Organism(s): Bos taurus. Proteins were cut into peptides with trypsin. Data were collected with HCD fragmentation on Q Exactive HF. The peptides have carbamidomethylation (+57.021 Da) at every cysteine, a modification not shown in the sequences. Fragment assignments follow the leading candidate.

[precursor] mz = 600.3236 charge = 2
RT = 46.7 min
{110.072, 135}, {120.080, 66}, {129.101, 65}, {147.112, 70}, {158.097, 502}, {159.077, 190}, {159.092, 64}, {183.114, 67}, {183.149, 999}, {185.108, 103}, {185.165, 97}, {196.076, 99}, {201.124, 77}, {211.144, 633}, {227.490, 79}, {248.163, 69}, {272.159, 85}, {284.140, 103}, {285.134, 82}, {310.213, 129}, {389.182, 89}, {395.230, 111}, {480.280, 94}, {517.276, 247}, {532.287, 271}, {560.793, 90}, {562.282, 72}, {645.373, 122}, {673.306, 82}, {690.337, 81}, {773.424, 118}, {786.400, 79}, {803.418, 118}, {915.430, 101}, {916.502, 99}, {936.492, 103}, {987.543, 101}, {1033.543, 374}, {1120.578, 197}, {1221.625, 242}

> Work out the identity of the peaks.
y1 +K: 147.112
y2 +T: 248.163
y5 +EQG: 562.282
y6 +Q: 690.337
y7 +L: 803.418
y8 +L: 916.502
y9 +A: 987.543
b2 +[Delta:H(2)C(2)]-WA: 284.140
y1-18: 129.101
y6-17: 673.306
y7-17: 786.400
a1: 185.108
immonium W: 159.092

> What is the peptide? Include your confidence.
[Delta:H(2)C(2)]-WALLQEQGTK, probability 0.85

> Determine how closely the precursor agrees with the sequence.
Calc. m/z 600.3246, error -1.6 ppm.